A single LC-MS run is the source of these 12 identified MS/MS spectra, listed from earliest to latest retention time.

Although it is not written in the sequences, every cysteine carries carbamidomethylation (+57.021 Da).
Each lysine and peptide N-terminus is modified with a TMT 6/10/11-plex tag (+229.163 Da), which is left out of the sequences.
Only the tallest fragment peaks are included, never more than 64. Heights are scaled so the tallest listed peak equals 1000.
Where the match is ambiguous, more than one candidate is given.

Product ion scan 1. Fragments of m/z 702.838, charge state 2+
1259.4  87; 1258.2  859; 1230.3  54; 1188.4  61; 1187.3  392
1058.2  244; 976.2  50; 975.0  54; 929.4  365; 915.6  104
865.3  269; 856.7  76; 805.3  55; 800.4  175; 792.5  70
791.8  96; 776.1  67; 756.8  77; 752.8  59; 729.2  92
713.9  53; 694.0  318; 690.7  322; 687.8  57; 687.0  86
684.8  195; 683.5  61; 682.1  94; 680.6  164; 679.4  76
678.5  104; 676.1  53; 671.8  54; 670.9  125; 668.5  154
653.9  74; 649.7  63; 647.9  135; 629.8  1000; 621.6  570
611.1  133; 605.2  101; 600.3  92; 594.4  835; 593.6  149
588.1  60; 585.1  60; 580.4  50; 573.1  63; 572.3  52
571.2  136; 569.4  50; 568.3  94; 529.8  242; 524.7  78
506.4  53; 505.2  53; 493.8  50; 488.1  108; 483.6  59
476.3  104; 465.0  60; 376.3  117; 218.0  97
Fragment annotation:
m/z 218.0: y2
m/z 476.3: y4
m/z 588.1: y5-NH3
m/z 600.3: b3
m/z 605.2: y5
m/z 676.1: y6
m/z 694.0: prec-H2O++
m/z 729.2: b4
m/z 800.4: b5
m/z 805.3: y7
m/z 929.4: b6
m/z 1058.2: b7
m/z 1187.3: b8
m/z 1188.4: b8 13C
m/z 1258.2: b9
m/z 1259.4: b9 13C
Candidates, best first: {"QLEEAEEEAQ": "near certain, 99%"}
Mods: only the fixed ones; Explained intensity: 32%; Protein: Myosin-9 (Myh9, Q8VDD5); Order taken from the database: Q1-E3

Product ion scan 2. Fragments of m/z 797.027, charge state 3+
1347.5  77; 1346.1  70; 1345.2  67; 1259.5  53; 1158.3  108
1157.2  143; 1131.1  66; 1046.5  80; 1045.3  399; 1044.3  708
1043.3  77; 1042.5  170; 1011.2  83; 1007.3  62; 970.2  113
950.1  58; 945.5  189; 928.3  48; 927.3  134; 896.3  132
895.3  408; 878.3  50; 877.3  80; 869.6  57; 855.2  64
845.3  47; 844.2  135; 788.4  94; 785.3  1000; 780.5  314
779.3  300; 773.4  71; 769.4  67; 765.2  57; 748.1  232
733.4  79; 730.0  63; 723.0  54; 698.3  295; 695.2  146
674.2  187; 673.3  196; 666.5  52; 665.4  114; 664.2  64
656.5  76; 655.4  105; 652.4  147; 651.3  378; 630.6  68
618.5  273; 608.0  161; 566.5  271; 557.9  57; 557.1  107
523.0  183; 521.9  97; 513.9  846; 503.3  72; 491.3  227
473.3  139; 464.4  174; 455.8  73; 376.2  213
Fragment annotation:
m/z 376.2: y1
m/z 473.3: y2-H2O or b6++
m/z 491.3: y2
m/z 521.9: y6++
m/z 566.5: b8++
m/z 608.0: b9-H2O++
m/z 618.5: b3
m/z 651.3: y3
m/z 652.4: y3 13C
m/z 665.4: b10-H2O++
m/z 673.3: y9++
m/z 698.3: b4-NH3
m/z 723.0: y10++
m/z 748.1: b11++
m/z 773.4: y11++
m/z 780.5: y4
m/z 844.2: b5
m/z 845.3: b5 13C
m/z 895.3: y5
m/z 896.3: y5 13C
m/z 927.3: b6-H2O
m/z 945.5: b6
m/z 950.1: b14++
m/z 1042.5: y6
m/z 1043.3: y6 13C
m/z 1044.3: b7
m/z 1045.3: b7 13C
m/z 1347.5: b10
Candidates, best first: {"NCNPETVSTDFDECDK": "near certain, 99%"}
Mods: only the fixed ones; Explained intensity: 53%; Protein: Carbamoyl-phosphate synthase [ammonia], mitochondrial (Cps1, Q8C196); Order taken from the database: N1-N3, P4-E5, T9-D10

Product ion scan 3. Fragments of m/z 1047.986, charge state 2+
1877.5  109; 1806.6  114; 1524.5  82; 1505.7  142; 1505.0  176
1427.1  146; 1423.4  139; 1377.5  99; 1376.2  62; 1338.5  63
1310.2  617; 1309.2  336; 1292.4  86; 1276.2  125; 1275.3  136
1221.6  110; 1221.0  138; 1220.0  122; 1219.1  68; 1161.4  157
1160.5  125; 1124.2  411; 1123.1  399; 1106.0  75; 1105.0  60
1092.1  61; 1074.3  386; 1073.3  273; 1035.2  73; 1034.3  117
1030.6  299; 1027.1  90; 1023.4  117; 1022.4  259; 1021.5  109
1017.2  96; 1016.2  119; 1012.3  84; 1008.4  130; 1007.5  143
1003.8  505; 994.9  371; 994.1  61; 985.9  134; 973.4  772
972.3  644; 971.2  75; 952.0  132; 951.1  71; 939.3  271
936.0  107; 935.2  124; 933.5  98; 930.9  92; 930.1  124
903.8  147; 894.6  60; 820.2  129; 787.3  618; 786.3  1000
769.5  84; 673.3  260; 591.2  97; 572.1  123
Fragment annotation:
m/z 572.1: b3
m/z 591.2: y6
m/z 673.3: b4
m/z 786.3: b5
m/z 787.3: b5 13C
m/z 820.2: y8
m/z 935.2: y9
m/z 972.3: b6
m/z 1022.4: y10
m/z 1023.4: y10 13C
m/z 1073.3: b7
m/z 1105.0: y11-H2O
m/z 1106.0: y11-NH3
m/z 1123.1: y11
m/z 1160.5: b8
m/z 1275.3: b9
m/z 1276.2: b9 13C
m/z 1309.2: y12
Candidates, best first: {"DNLTLWTSDTQGDEAEA": "near certain, 99%"}
Mods: only the fixed ones; Explained intensity: 39%; Protein: 14-3-3 protein zeta/delta (Ywhaz, P63101); Order taken from the database: D1-L3, T10-Q11, G12-A17

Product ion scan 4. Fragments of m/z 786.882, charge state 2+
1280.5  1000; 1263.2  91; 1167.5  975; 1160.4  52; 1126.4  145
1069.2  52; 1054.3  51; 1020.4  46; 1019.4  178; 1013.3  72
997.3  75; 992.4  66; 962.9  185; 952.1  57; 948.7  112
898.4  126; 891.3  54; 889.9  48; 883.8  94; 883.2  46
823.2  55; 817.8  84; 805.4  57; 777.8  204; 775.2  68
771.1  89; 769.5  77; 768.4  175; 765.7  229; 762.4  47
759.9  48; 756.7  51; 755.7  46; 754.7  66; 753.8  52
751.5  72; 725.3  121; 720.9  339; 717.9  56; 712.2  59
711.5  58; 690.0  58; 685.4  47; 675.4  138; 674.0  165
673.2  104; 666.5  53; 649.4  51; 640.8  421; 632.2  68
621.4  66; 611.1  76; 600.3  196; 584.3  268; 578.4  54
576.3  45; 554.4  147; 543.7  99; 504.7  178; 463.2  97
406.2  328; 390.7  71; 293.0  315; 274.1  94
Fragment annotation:
m/z 293.0: y2
m/z 406.2: y3
m/z 673.2: y6-NH3
m/z 768.4: b4
m/z 769.5: b4 13C
m/z 777.8: prec-H2O++
m/z 805.4: y7
m/z 883.2: b5
m/z 997.3: b6
m/z 1054.3: b7
m/z 1167.5: b8
m/z 1280.5: b9
Candidates, best first: {"VEYFDNGIICN": "near certain, 99%"}
Mods: only the fixed ones; Explained intensity: 39%; Protein: Unconventional myosin-Ia (Myo1a, O88329); Order taken from the database: V1-F4, C10-N11

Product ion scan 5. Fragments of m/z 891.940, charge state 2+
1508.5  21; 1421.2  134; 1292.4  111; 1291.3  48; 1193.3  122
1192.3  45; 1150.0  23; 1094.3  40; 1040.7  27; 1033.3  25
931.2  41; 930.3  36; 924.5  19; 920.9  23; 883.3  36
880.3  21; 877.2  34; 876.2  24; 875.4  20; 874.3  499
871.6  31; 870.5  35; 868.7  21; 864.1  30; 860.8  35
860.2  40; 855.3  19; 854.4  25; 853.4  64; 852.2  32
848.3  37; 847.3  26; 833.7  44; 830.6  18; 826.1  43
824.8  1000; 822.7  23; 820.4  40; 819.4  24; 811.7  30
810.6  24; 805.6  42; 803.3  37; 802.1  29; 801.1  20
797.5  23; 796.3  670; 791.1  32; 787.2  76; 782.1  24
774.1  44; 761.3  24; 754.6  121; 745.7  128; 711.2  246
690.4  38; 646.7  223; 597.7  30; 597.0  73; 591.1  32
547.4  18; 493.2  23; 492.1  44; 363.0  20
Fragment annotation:
m/z 363.0: y4
m/z 492.1: y5
m/z 591.1: y6
m/z 690.4: y7
m/z 853.4: y8
m/z 854.4: y8 13C
m/z 930.3: b7
m/z 1292.4: y13-H2O
Candidates, best first: {"WGEAGAEYVVESTGV": "very likely, 90%"}
Mods: only the fixed ones; Explained intensity: 7%; Order taken from the database: W1-E7, S12-V15

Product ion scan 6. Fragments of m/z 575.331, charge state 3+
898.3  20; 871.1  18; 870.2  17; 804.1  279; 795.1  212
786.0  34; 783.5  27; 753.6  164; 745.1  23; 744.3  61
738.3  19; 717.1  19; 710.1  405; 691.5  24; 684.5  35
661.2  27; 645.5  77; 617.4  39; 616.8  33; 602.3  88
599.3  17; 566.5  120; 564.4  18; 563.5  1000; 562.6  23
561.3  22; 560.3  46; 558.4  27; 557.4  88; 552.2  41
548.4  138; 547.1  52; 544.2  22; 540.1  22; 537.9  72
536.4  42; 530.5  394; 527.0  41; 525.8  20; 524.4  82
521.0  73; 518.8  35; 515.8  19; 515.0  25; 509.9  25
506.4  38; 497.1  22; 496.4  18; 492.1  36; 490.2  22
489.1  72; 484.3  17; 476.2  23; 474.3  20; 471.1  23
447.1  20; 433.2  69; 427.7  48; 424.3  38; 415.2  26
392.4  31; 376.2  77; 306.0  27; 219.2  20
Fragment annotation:
m/z 306.0: y3
m/z 424.3: b2-H2O
m/z 521.0: y10++
m/z 560.3: b8++
m/z 645.5: b10++
m/z 684.5: b4
m/z 691.5: y13++
m/z 710.1: b11++
m/z 753.6: b12++
m/z 783.5: b5
m/z 795.1: b13-H2O++
m/z 804.1: b13++
Candidates, best first: {"LVLEVAQHLGESTV": "near certain, 99%"}
Mods: only the fixed ones; Explained intensity: 30%; Protein: ATP synthase F(1) complex catalytic subunit beta, mitochondrial (Atp5f1b, P56480); Order taken from the database: V2-E4, A6-H8, L9-G10

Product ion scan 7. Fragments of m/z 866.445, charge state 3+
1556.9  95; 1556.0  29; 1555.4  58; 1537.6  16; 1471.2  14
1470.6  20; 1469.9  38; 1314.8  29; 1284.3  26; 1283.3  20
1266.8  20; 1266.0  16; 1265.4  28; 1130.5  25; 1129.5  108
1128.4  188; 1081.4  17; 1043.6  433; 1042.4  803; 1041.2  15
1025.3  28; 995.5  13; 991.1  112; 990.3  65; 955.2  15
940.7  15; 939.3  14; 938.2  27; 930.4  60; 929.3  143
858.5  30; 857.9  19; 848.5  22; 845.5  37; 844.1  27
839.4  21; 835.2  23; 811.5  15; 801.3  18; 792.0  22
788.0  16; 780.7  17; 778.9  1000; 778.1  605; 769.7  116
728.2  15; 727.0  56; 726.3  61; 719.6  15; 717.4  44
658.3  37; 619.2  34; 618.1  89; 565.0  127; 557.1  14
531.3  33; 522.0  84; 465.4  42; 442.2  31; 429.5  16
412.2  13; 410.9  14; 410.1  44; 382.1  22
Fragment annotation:
m/z 442.2: b2
m/z 522.0: b8++
m/z 531.3: y4
m/z 565.0: y9++
m/z 618.1: y5
m/z 619.2: y5 13C
m/z 717.4: y6
m/z 769.7: y13-NH3++ or y13-H2O++
m/z 778.9: y13++
m/z 845.5: y7
m/z 858.5: b6
m/z 929.3: b7
m/z 930.4: b7 13C
m/z 990.3: b16++
m/z 1042.4: b8
m/z 1043.6: b8 13C
m/z 1128.4: y9
m/z 1129.5: y9 13C
Candidates, best first: {"IVN[Deamidated]GEDAIPGSWPWQVSLQDR": "very likely, 95%"}
Mods: deamidation on N3; Explained intensity: 65%; Protein: Chymotrypsinogen B (Ctrb1, Q9CR35); Order taken from the database: I1-V2, N3-D6, P9-W12, P13-W14, L18-R21

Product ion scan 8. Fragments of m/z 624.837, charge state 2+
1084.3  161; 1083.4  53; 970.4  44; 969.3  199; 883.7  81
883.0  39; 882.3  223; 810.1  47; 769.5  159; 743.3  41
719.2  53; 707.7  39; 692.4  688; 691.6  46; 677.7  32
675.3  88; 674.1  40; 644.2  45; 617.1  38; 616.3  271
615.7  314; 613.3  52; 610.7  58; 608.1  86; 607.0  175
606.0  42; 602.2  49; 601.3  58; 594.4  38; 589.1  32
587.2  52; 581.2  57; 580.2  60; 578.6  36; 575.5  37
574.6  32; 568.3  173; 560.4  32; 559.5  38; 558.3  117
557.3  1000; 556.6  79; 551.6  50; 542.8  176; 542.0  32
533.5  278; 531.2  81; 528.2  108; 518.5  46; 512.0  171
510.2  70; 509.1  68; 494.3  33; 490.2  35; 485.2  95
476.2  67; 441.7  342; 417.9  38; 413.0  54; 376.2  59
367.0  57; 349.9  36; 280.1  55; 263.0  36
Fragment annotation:
m/z 263.0: y2-NH3
m/z 280.1: y2
m/z 367.0: y3
m/z 557.3: b3
m/z 558.3: b3 13C
m/z 615.7: prec-H2O++
m/z 675.3: y6-NH3
m/z 692.4: y6
m/z 769.5: b5
m/z 882.3: b6
m/z 969.3: b7
m/z 970.4: b7 13C
m/z 1083.4: b8
Candidates, best first: {"DLVPDLSNF": "near certain, 98%"}
Mods: only the fixed ones; Explained intensity: 43%; Protein: Succinate dehydrogenase [ubiquinone] iron-sulfur subunit, mitochondrial (Sdhb, Q9CQA3); Order taken from the database: D1-V3, P4-D5

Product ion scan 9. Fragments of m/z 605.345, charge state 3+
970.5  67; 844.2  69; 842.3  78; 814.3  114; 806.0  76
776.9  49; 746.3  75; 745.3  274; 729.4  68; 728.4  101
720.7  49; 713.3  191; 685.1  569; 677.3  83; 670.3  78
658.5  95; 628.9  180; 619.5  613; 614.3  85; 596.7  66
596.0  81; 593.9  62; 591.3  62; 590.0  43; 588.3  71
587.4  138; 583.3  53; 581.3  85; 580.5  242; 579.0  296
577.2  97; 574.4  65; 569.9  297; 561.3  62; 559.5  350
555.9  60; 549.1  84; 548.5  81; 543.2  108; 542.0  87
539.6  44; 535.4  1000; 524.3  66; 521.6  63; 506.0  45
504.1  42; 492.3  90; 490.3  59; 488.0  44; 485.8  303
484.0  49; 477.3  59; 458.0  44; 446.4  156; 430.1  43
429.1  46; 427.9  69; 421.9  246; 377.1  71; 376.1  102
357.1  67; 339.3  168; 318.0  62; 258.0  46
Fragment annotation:
m/z 446.4: y4
m/z 485.8: b7++
m/z 535.4: b8++
m/z 559.5: y5
m/z 569.9: b9-H2O++
m/z 579.0: b9++
m/z 614.3: b4
m/z 619.5: b10-H2O++
m/z 658.5: y6
m/z 685.1: b11++
m/z 745.3: y7
m/z 746.3: y7 13C
m/z 806.0: b13++
Candidates, best first: {"LASIVEQVSVLQNQG": "near certain, 99%"}
Mods: only the fixed ones; Explained intensity: 50%; Protein: Delta-1-pyrroline-5-carboxylate synthase (Aldh18a1, Q9Z110); Order taken from the database: L1-I4, V5-Q7, Q12-N13, Q14-G15

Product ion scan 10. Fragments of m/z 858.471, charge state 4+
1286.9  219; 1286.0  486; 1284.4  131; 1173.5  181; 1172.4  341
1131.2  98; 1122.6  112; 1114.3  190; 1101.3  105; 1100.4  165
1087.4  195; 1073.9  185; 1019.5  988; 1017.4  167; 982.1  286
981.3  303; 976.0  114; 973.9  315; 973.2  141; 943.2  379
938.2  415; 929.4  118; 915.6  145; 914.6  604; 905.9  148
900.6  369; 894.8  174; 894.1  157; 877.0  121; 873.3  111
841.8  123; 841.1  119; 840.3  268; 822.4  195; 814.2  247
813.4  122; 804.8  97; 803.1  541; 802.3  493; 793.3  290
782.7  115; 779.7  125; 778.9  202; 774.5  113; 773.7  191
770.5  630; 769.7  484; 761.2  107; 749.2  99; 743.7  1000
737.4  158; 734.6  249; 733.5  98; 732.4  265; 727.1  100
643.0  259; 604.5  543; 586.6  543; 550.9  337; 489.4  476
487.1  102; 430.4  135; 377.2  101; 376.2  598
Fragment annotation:
m/z 376.2: y1
m/z 377.2: y1 13C
m/z 430.4: b2
m/z 489.4: y2
m/z 604.5: y3
m/z 732.4: y4
m/z 733.5: y4 13C
m/z 822.4: b14++
m/z 873.3: b6
m/z 894.8: y15++
m/z 914.6: b16++
m/z 938.2: y16++
m/z 943.2: b17++
m/z 973.9: y17++ or y7
m/z 1017.4: y18++
m/z 1073.9: b19++ or y19++
m/z 1114.3: b20-H2O++
m/z 1172.4: b21++
m/z 1286.0: y10 or b23++
Candidates, best first: {"TVSENLNLALNSASAIGCTVVNIGAQDLK": "near certain, 99%"}
Mods: only the fixed ones; Explained intensity: 34%; Protein: Plastin-1 (Pls1, Q3V0K9); Order taken from the database: T1-V2, S3-L6, N7-N11, S12-A13, A15-I16, C18-V21, N22-A25

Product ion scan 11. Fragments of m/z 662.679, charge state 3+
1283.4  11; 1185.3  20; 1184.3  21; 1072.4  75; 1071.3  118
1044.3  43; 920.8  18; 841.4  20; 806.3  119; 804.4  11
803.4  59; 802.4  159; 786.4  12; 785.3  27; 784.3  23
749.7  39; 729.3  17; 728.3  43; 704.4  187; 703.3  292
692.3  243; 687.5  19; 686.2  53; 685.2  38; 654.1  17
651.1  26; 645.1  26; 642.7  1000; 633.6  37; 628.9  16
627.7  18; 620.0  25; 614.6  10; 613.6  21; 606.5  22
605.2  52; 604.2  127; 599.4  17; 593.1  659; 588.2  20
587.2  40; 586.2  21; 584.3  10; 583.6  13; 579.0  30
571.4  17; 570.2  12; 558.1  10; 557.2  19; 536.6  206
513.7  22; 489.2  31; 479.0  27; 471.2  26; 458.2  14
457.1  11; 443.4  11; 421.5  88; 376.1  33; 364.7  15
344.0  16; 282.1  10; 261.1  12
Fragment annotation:
m/z 376.1: y3
m/z 421.5: b5++
m/z 471.2: b2
m/z 489.2: y4
m/z 536.6: b7++
m/z 586.2: y5-H2O
m/z 587.2: y5-NH3
m/z 588.2: y5-NH3 13C
m/z 593.1: b8++
m/z 604.2: y5
m/z 605.2: y5 13C
m/z 642.7: b9++
m/z 686.2: y6-NH3
m/z 692.3: b10++
m/z 703.3: y6
m/z 728.3: b4
m/z 729.3: b4 13C
m/z 785.3: y7-NH3
m/z 786.4: y7-NH3 13C
m/z 802.4: y7
m/z 803.4: y7 13C
m/z 806.3: b12++
m/z 841.4: b5
m/z 1071.3: b7
m/z 1072.4: b7 13C
Candidates, best first: {"LQQELDDLVVDLDNQ": "near certain, 99%"}
Mods: only the fixed ones; Explained intensity: 79%; Protein: Myosin-11 (Myh11, O08638); Order taken from the database: L1-Q2, Q3-E4, D13-Q15

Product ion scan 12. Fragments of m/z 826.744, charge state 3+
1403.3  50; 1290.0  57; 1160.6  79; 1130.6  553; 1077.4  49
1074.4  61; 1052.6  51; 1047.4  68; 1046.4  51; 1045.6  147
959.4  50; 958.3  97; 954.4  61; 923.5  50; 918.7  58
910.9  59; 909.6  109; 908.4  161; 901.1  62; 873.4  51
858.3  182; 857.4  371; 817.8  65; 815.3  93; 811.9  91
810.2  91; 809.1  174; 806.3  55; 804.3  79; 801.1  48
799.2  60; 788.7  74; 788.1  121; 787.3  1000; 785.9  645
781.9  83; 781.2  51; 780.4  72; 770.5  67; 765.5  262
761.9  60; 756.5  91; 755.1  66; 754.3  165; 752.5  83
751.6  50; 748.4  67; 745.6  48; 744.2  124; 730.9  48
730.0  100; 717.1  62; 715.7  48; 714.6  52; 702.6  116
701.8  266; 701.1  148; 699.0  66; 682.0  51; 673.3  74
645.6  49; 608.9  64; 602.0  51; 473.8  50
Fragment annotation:
m/z 673.3: b4
m/z 701.8: b11++
m/z 730.0: b12++
m/z 744.2: b5
m/z 756.5: b13-H2O++
m/z 765.5: b13++
m/z 857.4: b6
m/z 858.3: b6 13C
m/z 954.4: b7
m/z 1045.6: b17++
m/z 1052.6: b8-NH3
m/z 1077.4: y10
m/z 1130.6: b19++
Candidates, best first: {"SDQIALPDFNAGAMENWGLVT": "very likely, 90%"}
Mods: only the fixed ones; Explained intensity: 31%; Protein: Aminopeptidase N (Anpep, P97449); Order taken from the database: S1-I4, D8-A11, M14-W17, G18-L19, V20-T21

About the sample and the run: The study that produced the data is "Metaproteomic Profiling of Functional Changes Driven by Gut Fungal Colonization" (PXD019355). Biological source: Mus musculus. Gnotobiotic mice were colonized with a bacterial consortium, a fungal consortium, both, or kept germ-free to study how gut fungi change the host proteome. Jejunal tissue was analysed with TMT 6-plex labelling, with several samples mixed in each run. Experimental condition: material: jejunal tissue. Enzyme: trypsin. Mass spectrometer Orbitrap Fusion Lumos, fragmentation CID. Low-resolution MS/MS; allow 0.5 m/z on fragment masses.